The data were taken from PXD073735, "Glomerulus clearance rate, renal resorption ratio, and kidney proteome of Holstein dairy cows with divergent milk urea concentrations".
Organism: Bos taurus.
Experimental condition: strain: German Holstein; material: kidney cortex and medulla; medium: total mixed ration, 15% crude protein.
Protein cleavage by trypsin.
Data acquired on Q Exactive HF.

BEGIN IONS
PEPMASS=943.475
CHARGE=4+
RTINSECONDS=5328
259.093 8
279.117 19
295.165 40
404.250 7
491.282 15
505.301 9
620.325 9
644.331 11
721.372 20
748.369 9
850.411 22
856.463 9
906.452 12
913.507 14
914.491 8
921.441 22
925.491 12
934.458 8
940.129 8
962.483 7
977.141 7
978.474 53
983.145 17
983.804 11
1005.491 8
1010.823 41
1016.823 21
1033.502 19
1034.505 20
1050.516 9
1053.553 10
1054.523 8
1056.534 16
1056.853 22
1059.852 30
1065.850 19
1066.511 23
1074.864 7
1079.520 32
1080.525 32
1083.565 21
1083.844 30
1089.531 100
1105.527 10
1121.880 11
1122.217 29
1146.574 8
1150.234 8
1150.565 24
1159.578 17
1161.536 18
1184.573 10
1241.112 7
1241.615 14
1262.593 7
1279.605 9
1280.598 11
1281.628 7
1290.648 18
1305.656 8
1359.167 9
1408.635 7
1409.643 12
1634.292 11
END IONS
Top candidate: VMDRPGNYVEPTIVTGLDHDASIVHTETFAPILY
Estimated probability: 90%
Alternative assignments: none found
Mods: none; Molecular formula: C170H260N42O53S; Calculated mass: 3769.8662 Da; Matched intensity: 33%; Backbone bonds with an ion: 12 of 33; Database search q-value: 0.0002; From protein: Alpha-aminoadipic semialdehyde dehydrogenase (ALDH7A1, Q2KJC9); Neutral mass: 3769.871 Da; Order not shown by the fragments: V1-E10, P11-D20, A21-S22, V24-H25, L33-Y34
Marked peaks:
mz,ion
295.165,y2
505.301,y4
1161.536,b10
1105.527,b20(2+)
1184.573,b22(2+)
1241.112,b23(2+)
1359.167,b25(2+)
906.452,b25(3+)
940.129,b26(3+)
983.145,b27(3+)
1016.823,b28(3+)
1065.850,b29(3+)
1089.531,b30(3+)
1121.880,b31(3+)
1159.578,b32(3+)
1281.628,b24-18(2+)
1122.217,b31(3+) M+1
1241.615,b23(2+) M+1